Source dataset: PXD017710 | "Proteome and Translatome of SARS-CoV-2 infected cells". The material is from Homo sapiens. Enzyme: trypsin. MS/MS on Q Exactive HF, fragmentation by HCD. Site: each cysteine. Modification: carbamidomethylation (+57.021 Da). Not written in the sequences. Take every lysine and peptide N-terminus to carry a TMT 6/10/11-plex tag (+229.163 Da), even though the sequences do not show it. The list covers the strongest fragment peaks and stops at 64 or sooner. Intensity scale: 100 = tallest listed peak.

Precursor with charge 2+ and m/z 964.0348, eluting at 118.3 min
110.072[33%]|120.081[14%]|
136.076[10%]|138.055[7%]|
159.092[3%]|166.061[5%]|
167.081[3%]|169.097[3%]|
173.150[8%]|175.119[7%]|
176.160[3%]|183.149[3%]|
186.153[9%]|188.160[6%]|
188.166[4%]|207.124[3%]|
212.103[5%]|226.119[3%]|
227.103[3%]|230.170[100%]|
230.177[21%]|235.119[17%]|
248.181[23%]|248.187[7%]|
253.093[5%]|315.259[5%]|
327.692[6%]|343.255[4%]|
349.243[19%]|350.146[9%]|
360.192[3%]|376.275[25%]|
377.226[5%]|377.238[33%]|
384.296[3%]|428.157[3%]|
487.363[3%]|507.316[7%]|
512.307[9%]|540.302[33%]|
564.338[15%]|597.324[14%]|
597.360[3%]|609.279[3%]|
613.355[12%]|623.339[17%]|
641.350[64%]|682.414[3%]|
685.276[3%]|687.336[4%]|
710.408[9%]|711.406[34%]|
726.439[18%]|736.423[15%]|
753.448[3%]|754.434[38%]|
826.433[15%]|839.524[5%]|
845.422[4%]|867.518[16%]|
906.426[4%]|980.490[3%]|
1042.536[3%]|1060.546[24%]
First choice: FYTLIPHDFGMK
Confidence: 0.99
Also possible: none close
Modified residues: only the fixed ones
Formula: C87[13C]8H141N17[15N]2O21S
Calculated mass: 1926.0479 Da
Precursor mass error: +3.7 ppm
Share of listed intensity explained: 75%
Bonds covered: 10 of 11
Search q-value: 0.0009
Species: Homo sapiens
Precursor neutral mass: 1926.055 Da
Explained peaks:
110.072[33%] <Imm-H>|120.081[14%] <Imm-F>|
136.076[10%] <Imm-Y>|138.055[7%] <?>|
159.092[3%] <?>|166.061[5%] <?>|
167.081[3%] <?>|169.097[3%] <?>|
173.150[8%] <?>|175.119[7%] <?>|
176.160[3%] <?>|183.149[3%] <?>|
186.153[9%] <?>|188.160[6%] <?>|
188.166[4%] <?>|207.124[3%] <int(PH-CO)>|
212.103[5%] <?>|226.119[3%] <?>|
227.103[3%] <?>|230.170[100%] <whole tag>|
230.177[21%] <?>|235.119[17%] <int(PH)>|
248.181[23%] <?>|248.187[7%] <?>|
253.093[5%] <int(HD)>|315.259[5%] <?>|
327.692[6%] <?>|343.255[4%] <?>|
349.243[19%] <a(1)>|350.146[9%] <int(PHD)>|
360.192[3%] <?>|376.275[25%] <y(1)>|
377.226[5%] <?>|377.238[33%] <b(1)>|
384.296[3%] <?>|428.157[3%] <?>|
487.363[3%] <?>|507.316[7%] <y(2)>|
512.307[9%] <a(2)>|540.302[33%] <b(2)>|
564.338[15%] <y(3)>|597.324[14%] <?>|
597.360[3%] <?>|609.279[3%] <?>|
613.355[12%] <a(3)>|623.339[17%] <b(3)-H2O>|
641.350[64%] <b(3)>|682.414[3%] <?>|
685.276[3%] <int(PHDFGM)>|687.336[4%] <?>|
710.408[9%] <?>|711.406[34%] <y(4)>|
726.439[18%] <a(4)>|736.423[15%] <b(4)-H2O>|
753.448[3%] <?>|754.434[38%] <b(4)>|
826.433[15%] <y(5)>|839.524[5%] <a(5)>|
845.422[4%] <?>|867.518[16%] <b(5)>|
906.426[4%] <?>|980.490[3%] <?>|
1042.536[3%] <y(7)-H2O>|1060.546[24%] <y(7)>